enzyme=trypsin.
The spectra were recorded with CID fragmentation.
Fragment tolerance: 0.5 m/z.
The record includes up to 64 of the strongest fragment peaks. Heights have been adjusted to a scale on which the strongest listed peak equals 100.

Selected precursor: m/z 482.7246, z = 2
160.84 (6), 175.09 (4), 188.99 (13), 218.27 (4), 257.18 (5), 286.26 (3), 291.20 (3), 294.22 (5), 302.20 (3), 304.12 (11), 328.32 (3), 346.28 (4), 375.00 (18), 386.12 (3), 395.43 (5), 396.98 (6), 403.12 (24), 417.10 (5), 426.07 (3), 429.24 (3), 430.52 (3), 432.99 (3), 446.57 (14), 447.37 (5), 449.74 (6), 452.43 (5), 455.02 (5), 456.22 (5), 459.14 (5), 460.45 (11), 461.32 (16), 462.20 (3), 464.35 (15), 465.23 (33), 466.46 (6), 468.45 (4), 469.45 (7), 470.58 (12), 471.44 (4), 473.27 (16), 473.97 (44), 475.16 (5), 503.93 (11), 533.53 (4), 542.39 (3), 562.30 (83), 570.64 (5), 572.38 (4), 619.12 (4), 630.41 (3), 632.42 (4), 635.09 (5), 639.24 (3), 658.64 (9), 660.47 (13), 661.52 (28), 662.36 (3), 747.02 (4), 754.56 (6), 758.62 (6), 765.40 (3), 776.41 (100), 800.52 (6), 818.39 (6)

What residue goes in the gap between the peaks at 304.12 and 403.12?
The difference is 99.00, which corresponds to valine (V), residue mass 99.07.

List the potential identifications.
GMDVTDQAK
Assignment confidence: 0.99

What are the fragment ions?
776.41,y(7)
562.30,y(5)
473.97,p-H2O++
661.52,y(6)
403.12,b(4)
461.32,y(4)
188.99,b(2)
304.12,b(3)
818.39,b(8)
218.27,y(2)
619.12,b(6)
346.28,y(3)
462.20,y(4) M+1
662.36,y(6) M+1

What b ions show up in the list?
b2, b3, b4, b6 and b8.

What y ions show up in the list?
y2, y3, y4, y5, y6 and y7.